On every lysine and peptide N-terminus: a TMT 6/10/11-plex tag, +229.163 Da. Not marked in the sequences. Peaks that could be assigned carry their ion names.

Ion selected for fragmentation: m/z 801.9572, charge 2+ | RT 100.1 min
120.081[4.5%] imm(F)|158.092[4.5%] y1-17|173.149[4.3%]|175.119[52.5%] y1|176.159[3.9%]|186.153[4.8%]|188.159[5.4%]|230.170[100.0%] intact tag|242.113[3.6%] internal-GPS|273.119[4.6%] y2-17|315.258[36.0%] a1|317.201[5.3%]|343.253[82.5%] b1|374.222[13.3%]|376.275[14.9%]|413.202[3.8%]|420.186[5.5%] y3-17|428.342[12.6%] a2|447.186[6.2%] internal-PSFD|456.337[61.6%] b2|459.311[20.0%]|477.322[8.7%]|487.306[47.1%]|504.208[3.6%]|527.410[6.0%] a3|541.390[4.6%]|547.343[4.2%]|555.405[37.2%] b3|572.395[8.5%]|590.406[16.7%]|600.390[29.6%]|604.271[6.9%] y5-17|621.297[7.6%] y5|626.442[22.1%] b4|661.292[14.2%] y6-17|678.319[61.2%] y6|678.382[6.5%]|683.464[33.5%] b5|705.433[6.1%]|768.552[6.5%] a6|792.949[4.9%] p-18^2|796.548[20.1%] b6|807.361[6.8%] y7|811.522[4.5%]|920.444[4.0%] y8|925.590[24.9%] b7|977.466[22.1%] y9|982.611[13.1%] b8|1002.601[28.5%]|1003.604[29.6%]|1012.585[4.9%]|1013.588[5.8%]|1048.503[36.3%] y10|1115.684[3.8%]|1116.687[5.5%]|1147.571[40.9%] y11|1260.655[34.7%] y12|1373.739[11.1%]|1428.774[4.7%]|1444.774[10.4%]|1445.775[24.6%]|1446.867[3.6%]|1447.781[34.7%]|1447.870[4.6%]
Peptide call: LIVAGLEGPSFDR
Conf.: high
Mods: only the fixed ones | Molecular formula: C70[13C]4H120N17[15N]O21 | Precursor mass error: +1.2 ppm | Matched intensity: 67% | Residues the ladder does not order: P9-D12

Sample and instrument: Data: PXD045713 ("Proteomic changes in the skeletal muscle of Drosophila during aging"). The sample under study is from Drosophila melanogaster. Recorded for this sample: run type: fraction series; strain: w1118; material: thorax (skeletal muscle), male; mixed conditions: age 1 week and 8 weeks; fraction: 5. Digestion: trypsin. Instrument = Orbitrap Fusion; fragmentation = HCD.